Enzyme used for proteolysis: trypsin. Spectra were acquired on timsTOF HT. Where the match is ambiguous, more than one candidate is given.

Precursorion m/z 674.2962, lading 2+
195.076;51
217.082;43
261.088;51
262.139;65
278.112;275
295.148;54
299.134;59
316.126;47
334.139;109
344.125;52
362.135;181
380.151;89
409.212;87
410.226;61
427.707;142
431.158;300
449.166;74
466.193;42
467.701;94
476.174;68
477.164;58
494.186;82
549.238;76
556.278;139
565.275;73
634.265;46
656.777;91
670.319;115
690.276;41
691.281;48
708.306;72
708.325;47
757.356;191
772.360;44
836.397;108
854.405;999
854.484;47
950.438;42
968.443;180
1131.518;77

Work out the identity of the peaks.
b2 (217.082), y2 (262.139), internal YN (278.112), internal NPS (299.134), b3-H2O (362.135), b3 (380.151), y3 (409.212), y7 2+ (427.707), a4 (466.193), b4-H2O (476.174), b4-NH3 (477.164), b4 (494.186), y4 (556.278), y5 (670.319), y6 (757.356), y7-H2O (836.397), y7 (854.405), y8-H2O (950.438), y8 (968.443), y9 (1131.518)

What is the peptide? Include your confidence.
{"ESYNPSNFFDK": 0.99}

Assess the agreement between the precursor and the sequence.
The theoretical m/z is 674.2962, which gives an error of 0.0 ppm.

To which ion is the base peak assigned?
m/z 854.405, ion y7, the last 7 residues (PSNFFDK), charge 1+.

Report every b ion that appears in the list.
b2, b3 and b4.